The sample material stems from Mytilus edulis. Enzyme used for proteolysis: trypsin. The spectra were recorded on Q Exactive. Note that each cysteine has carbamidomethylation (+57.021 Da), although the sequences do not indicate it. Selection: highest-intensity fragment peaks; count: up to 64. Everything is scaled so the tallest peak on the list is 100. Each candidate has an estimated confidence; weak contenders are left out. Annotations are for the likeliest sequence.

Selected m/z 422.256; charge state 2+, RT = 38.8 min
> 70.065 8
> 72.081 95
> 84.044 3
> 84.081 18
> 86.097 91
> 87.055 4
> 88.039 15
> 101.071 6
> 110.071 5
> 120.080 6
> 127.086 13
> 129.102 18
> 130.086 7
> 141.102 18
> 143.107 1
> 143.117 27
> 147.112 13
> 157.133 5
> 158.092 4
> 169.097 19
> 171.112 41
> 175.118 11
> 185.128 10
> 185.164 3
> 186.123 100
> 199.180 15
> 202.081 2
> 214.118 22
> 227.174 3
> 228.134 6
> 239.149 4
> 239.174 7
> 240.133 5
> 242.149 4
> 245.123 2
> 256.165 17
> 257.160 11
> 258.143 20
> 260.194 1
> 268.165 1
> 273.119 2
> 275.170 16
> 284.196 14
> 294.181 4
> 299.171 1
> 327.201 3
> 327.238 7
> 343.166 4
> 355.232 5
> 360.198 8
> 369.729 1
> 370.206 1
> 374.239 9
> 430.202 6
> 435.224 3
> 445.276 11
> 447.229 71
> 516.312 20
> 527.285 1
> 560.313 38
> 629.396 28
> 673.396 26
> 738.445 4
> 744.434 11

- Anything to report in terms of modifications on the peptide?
  No modifications to list.

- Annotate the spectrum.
  * 72.081 = immonium V
* 86.097 = immonium L/I
* 447.229 = y5
* 171.112 = b2
* 560.313 = y6
* 143.117 = a2
* 673.396 = y7
* 258.143 = ISG internal
* 199.180 = LI-28 internal
* 284.196 = b3
* 744.434 = y8
* 175.118 = y1
* 185.128 = AL internal
* 360.198 = y4
* 430.202 = y5-17
* 157.133 = AL-28 internal
* 240.133 = ISG-18 internal
* 158.092 = y1-17
* 227.174 = LI internal
* 273.119 = SGGA internal
* 202.081 = SGG internal

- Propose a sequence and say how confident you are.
  VALISGGAR (99%)

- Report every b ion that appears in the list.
  b2 and b3.

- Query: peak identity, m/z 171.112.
  You are looking at b2 at m/z 171.112, which corresponds to the first 2 residues (VA), charge 1+.